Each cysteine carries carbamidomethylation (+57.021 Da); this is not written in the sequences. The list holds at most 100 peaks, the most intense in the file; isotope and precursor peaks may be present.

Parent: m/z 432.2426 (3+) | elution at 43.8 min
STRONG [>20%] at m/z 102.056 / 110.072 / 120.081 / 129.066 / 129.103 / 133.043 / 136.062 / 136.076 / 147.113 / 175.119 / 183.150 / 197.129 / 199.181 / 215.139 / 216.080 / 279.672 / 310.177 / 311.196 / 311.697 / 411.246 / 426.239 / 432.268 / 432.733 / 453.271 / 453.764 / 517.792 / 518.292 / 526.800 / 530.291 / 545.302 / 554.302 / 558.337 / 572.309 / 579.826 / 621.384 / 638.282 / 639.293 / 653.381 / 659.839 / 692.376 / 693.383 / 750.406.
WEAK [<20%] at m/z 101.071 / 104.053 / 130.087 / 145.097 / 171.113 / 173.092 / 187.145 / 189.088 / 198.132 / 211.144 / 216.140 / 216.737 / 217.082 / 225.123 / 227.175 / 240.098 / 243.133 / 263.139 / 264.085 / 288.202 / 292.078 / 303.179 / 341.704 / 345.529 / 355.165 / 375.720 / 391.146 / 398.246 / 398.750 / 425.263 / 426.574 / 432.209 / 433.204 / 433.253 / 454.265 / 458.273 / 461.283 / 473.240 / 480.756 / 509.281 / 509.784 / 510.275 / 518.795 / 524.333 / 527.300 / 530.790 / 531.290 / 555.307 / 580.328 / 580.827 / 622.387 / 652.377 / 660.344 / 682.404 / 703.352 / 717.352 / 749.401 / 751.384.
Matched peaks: 175.119 y1, 288.202 y2, 425.263 y3, 554.302 y4, 682.404 y5, 341.704 y5^2+, 398.246 y6^2+, 526.800 y8^2+, 243.133 b2, 453.271 y7-H2O^2+, 453.764 y7-NH3^2+, 517.792 y8-H2O^2+, 225.123 b2-H2O, 102.056 a1, 215.139 a2, 426.239 p-H2O^3+, 101.071 immonium Q, 110.072 immonium H, 216.140 a2 13C, 398.750 y6^2+ 13C, 426.574 p-H2O^3+ 13C, 454.265 y7-NH3^2+ 13C, 518.292 y8-H2O^2+ 13C, 518.795 y8-H2O^2+ 13C2, 527.300 y8^2+ 13C, 555.307 y4 13C
ID: EIEQLKEHLR (firm)
Mods: none; Chemical formula: C56H95N17O18; Precursor error: +1.4 ppm; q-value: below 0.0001; Source protein: TRIO and F-actin-binding protein (Triobp, Q99KW3); Species: Mus musculus; Stretches of unproven order: E1-I2, E3-Q4

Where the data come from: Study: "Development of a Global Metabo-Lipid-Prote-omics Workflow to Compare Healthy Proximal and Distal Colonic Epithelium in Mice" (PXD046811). The sample analysed here came from Mus musculus. Sample details: genotype: wild type; health: healthy. Cleavage enzyme: trypsin. The instrument in this experiment was Q Exactive HF-X; ions were fragmented by HCD.